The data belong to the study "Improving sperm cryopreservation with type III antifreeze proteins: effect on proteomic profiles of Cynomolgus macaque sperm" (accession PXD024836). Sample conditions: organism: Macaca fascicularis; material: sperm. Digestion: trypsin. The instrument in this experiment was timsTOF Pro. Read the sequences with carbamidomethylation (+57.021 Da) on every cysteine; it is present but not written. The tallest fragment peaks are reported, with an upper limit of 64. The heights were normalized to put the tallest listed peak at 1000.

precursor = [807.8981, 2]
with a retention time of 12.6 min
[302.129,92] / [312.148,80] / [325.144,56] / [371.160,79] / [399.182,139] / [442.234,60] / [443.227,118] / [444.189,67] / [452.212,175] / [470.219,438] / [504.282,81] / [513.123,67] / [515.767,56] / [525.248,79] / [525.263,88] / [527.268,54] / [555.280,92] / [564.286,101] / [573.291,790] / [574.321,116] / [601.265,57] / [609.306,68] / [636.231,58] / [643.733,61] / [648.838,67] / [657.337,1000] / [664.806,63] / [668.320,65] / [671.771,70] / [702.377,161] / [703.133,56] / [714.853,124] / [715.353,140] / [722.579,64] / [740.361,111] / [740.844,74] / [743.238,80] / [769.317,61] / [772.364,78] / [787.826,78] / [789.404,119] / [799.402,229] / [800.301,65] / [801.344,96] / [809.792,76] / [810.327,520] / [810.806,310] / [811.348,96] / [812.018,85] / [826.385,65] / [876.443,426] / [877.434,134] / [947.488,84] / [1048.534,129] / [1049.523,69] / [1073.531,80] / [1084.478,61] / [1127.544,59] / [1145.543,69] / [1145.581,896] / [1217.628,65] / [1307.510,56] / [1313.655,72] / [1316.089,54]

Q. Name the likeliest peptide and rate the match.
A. VSDPAPTASSQAAVSAR
Probability: 99%
Runners-up: n/a

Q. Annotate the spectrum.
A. 302.129 [b3] | 399.182 [b4] | 452.212 [b5-H2O] | 470.219 [b5] | 515.767 [y11-H2O^2+] | 525.263 [int PAPTAS] | 564.286 [y12-H2O^2+] | 573.291 [y12^2+] | 574.321 [y6] | 648.838 [y14-NH3^2+] | 657.337 [y14^2+] | 668.320 [b7] | 702.377 [y7] | 714.853 [y15^2+] | 715.353 [y15^2+ isotope] | 789.404 [y8] | 799.402 [parent-NH3^2+] | 826.385 [b9] | 876.443 [y9] | 947.488 [y10] | 1048.534 [y11] | 1145.581 [y12] | 1313.655 [y14]